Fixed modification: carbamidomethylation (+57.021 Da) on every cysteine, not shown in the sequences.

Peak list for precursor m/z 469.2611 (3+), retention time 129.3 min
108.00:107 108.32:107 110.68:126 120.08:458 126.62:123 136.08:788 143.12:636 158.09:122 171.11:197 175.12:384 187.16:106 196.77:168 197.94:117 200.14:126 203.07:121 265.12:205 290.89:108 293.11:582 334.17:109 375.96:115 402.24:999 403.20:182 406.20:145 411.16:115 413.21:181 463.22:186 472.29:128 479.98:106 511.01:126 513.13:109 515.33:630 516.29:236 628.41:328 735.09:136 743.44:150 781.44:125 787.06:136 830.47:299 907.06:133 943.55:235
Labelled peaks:
y1 +R: 175.12
y3 +NL: 402.24
y4 +I: 515.33
y5 +L: 628.41
y6 +D: 743.44
y7 +S: 830.47
y8 +L: 943.55
b2 +AV: 171.11
b3 +Y: 334.17
b4 +E: 463.22
y1-NH3: 158.09
a2: 143.12
int(SD): 203.07
int(YE-CO): 265.12
int(YE): 293.11
int(YEL): 406.20
Y immonium: 136.08
Hits: {"AVYELSDLINLR": "99%"}
Share of listed intensity explained: 64%; Cleavages seen: 9 of 11; Order not fixed by the main ion series: A1-V2, N10-L11

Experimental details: Species of origin: Dicentrarchus labrax. Conditions of this sample: material: liver; time: 85 days of feeding. Proteolysis: trypsin. Data were collected on Q Exactive.